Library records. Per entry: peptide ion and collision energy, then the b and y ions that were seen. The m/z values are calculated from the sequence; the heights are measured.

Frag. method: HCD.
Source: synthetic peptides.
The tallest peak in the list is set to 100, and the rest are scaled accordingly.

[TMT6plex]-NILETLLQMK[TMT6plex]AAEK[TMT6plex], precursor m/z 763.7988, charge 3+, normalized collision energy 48
- 344.213 | 100 b(1);
- 376.276 | 32 y(1);
- 457.297 | 50 b(2);
- 502.829 | 2 y(5)^2;
- 505.318 | 13 y(2);
- 568.349 | 3 y(6)^2;
- 570.381 | 26 b(3);
- 576.355 | 14 y(3);
- 632.378 | 2 y(7)^2;
- 647.393 | 18 y(4);
- 699.424 | 28 b(4);
- 745.462 | 1 y(9)^2;
- 800.472 | 22 b(5);
- 822.002 | 2 b(10)^2;
- 857.521 | 1 b(11)^2;
- 913.556 | 11 b(6);
- 1004.650 | 2 y(5);
- 1026.640 | 6 b(7);
- 1135.691 | 2 y(6);
- 1154.698 | 2 b(8);
- 1263.750 | 1 y(7);
- 1285.739 | 1 b(9);
- 1376.834 | 1 y(8)

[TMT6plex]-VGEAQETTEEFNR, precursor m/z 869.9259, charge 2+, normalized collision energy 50
- 175.119 | 78 y(1);
- 289.162 | 12 y(2);
- 329.239 | 49 b(1);
- 386.260 | 41 b(2);
- 436.230 | 17 y(3);
- 515.303 | 100 b(3);
- 565.273 | 8 y(4);
- 586.340 | 42 b(4);
- 694.315 | 2 y(5);
- 714.398 | 26 b(5);
- 795.363 | 1 y(6);
- 843.441 | 10 b(6);
- 896.411 | 1 y(7);
- 944.489 | 2 b(7)

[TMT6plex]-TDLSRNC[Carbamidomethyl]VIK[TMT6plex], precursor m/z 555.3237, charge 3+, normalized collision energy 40
- 331.218 | 11 b(1);
- 376.276 | 100 y(1);
- 401.735 | 18 b(5)^2;
- 446.245 | 76 b(2);
- 458.756 | 7 b(6)^2;
- 489.360 | 95 y(2);
- 509.805 | 4 y(6)^2;
- 538.771 | 11 b(7)^2;
- 553.321 | 3 y(7)^2;
- 559.329 | 30 b(3);
- 588.306 | 10 b(8)^2;
- 588.428 | 28 y(3);
- 609.863 | 56 y(8)^2;
- 644.848 | 8 b(9)^2;
- 646.361 | 24 b(4);
- 667.377 | 9 y(9)^2;
- 748.459 | 18 y(4);
- 862.502 | 17 y(5)

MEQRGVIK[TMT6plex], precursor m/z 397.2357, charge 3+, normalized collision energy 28
- 245.184 | 1 y(2)^2;
- 261.090 | 3 b(2);
- 376.276 | 46 y(1);
- 401.279 | 5 y(5)^2;
- 465.308 | 61 y(6)^2;
- 489.360 | 25 y(2);
- 529.830 | 100 y(7)^2;
- 602.271 | 5 b(5);
- 645.450 | 6 y(4);
- 701.340 | 9 b(6)

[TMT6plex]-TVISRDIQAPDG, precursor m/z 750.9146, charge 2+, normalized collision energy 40
- 191.066 | 6 y(2);
- 288.119 | 100 y(3);
- 331.218 | 41 b(1);
- 359.156 | 23 y(4);
- 430.286 | 51 b(2);
- 451.269 | 89 b(6)^2;
- 507.811 | 12 b(7)^2;
- 543.370 | 56 b(3);
- 571.840 | 65 b(8)^2;
- 607.359 | 19 b(9)^2;
- 630.402 | 19 b(4);
- 655.885 | 12 b(10)^2;
- 713.399 | 29 b(11)^2;
- 901.530 | 17 b(6);
- 958.459 | 9 y(9);
- 1014.615 | 10 b(7);
- 1071.543 | 14 y(10);
- 1142.673 | 12 b(8);
- 1170.611 | 16 y(11)

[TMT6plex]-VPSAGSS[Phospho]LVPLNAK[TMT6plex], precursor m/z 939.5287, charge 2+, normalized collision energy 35
- 329.239 | 82 b(1);
- 376.276 | 31 y(1);
- 426.291 | 2 b(2);
- 447.313 | 15 y(2);
- 513.323 | 7 b(3);
- 561.356 | 13 y(3);
- 584.361 | 7 b(4);
- 641.382 | 4 b(5);
- 674.440 | 3 y(4);
- 728.414 | 3 b(6);
- 771.493 | 100 y(5);
- 775.413 | 2 y(13)^2;
- 870.561 | 9 y(6);
- 983.645 | 5 y(7);
- 1107.565 | 4 b(9);
- 1549.819 | 2 y(13)

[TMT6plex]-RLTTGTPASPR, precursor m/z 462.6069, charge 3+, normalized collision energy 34
- 175.119 | 22 y(1);
- 193.639 | 10 b(1)^2;
- 250.181 | 1 b(2)^2;
- 264.150 | 82 y(5)^2;
- 272.172 | 9 y(2);
- 300.705 | 4 b(3)^2;
- 314.674 | 4 y(6)^2;
- 351.229 | 8 b(4)^2;
- 359.204 | 15 y(3);
- 379.740 | 12 b(5)^2;
- 430.264 | 49 b(6)^2;
- 478.790 | 7 b(7)^2;
- 514.309 | 42 b(8)^2;
- 527.294 | 100 y(5);
- 557.825 | 61 b(9)^2;
- 606.351 | 6 b(10)^2;
- 628.341 | 6 y(6);
- 685.363 | 10 y(7);
- 758.472 | 2 b(5);
- 786.410 | 4 y(8);
- 859.520 | 7 b(6);
- 887.458 | 3 y(9);
- 1000.542 | 2 y(10)

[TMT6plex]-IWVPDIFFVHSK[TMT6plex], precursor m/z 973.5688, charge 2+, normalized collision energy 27
- 343.254 | 43 b(1);
- 376.276 | 6 y(1);
- 463.308 | 16 y(2);
- 529.334 | 34 b(2);
- 600.367 | 26 y(3);
- 628.402 | 100 b(3);
- 659.871 | 9 y(9)^2;
- 699.435 | 9 y(4);
- 802.445 | 8 y(11)^2;
- 840.482 | 24 b(5);
- 846.503 | 7 y(5);
- 993.572 | 8 y(6);
- 1106.656 | 18 y(7);
- 1247.703 | 5 b(8);
- 1318.736 | 61 y(9);
- 1346.771 | 7 b(9);
- 1417.804 | 8 y(10);
- 1603.883 | 14 y(11)

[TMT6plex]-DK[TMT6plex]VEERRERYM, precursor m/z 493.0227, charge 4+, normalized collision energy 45
- 150.058 | 25 y(1);
- 304.161 | 5 y(6)^3;
- 313.122 | 20 y(2);
- 345.197 | 100 b(1);
- 351.731 | 65 b(2)^2;
- 377.687 | 5 y(5)^2;
- 401.265 | 31 b(3)^2;
- 405.908 | 6 b(6)^3;
- 455.737 | 29 y(6)^2;
- 457.942 | 9 b(7)^3;
- 465.787 | 84 b(4)^2;
- 469.223 | 23 y(3);
- 520.259 | 13 y(7)^2;
- 530.308 | 30 b(5)^2;
- 542.298 | 12 y(10)^3;
- 552.990 | 5 b(9)^3;
- 598.265 | 23 y(4)

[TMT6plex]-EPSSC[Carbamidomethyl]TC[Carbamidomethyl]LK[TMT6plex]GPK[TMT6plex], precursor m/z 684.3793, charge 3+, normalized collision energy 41
- 359.213 | 100 b(1);
- 376.276 | 34 y(1);
- 444.308 | 11 y(4)^2;
- 456.266 | 7 b(2);
- 473.328 | 46 y(2);
- 500.850 | 8 y(5)^2;
- 530.350 | 82 y(3);
- 543.298 | 6 b(3);
- 580.865 | 8 y(6)^2;
- 630.330 | 11 b(4);
- 631.389 | 13 y(7)^2;
- 711.404 | 5 y(8)^2;
- 754.920 | 8 y(9)^2;
- 761.394 | 11 b(9)^2;
- 789.905 | 6 b(10)^2;
- 790.360 | 10 b(5);
- 798.436 | 10 y(10)^2;
- 838.431 | 8 b(11)^2;
- 846.963 | 66 y(11)^2;
- 887.608 | 14 y(4);
- 891.408 | 8 b(6);
- 1000.692 | 4 y(5);
- 1051.439 | 11 b(7);
- 1160.723 | 5 y(6);
- 1261.770 | 5 y(7)

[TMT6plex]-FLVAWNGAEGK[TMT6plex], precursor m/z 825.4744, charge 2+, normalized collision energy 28
- 376.276 | 12 y(1);
- 377.239 | 57 b(1);
- 433.297 | 58 y(2);
- 490.323 | 83 b(2);
- 562.340 | 17 y(3);
- 589.391 | 100 b(3);
- 633.377 | 9 y(4);
- 637.359 | 3 y(10)^2;
- 660.428 | 71 b(4);
- 690.398 | 36 y(5);
- 804.441 | 51 y(6);
- 846.508 | 28 b(5);
- 960.550 | 15 b(6);
- 990.521 | 38 y(7);
- 1017.572 | 4 b(7);
- 1061.558 | 54 y(8);
- 1088.609 | 6 b(8);
- 1160.626 | 23 y(9);
- 1217.652 | 14 b(9);
- 1273.710 | 16 y(10)